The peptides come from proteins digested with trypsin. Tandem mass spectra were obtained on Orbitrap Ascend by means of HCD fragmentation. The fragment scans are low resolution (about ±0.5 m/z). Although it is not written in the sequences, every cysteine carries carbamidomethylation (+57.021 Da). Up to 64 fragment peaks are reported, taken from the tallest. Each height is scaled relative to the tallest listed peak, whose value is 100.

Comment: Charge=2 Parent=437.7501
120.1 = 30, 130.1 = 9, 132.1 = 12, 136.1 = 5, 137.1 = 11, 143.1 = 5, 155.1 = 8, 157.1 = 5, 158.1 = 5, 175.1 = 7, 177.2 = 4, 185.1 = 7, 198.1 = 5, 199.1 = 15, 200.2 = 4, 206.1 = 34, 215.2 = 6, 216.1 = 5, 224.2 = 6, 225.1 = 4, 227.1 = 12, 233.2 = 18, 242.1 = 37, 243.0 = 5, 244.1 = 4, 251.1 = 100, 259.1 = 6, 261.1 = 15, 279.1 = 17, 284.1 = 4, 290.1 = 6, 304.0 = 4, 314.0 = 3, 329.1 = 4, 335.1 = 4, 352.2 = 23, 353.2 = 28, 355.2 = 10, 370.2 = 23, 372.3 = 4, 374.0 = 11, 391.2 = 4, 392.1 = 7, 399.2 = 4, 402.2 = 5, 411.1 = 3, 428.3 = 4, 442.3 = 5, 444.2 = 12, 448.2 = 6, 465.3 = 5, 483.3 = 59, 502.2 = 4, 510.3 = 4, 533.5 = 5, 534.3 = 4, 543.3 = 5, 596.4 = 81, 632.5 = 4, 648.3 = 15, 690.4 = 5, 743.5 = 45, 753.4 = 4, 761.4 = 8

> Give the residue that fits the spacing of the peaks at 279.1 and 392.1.
Measured gap 113.0 versus residue mass 113.1: a match to leucine or isoleucine (L/I).

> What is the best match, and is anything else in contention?
#1 MFILQSK(+8.01)	98%

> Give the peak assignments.
251.1 → a2
596.4 → y5
483.3 → y4
743.5 → y6
242.1 → y2
120.1 → F immonium
353.2 → y3-NH3
370.2 → y3
352.2 → y3-H2O
233.2 → y4-H2O^2
279.1 → b2
261.1 → b2-H2O
137.1 → y1-H2O
155.1 → y1
392.1 → b3
224.2 → y2-H2O
465.3 → y4-H2O
372.3 → y6^2

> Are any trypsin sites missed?
Zero missed sites.

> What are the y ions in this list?
y1, y2, y3, y4, y5 and y6.

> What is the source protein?
Prefoldin subunit 1 (PFDN1, O60925), residues 67 to 73; the same sequence is also encoded elsewhere (other genes: 1).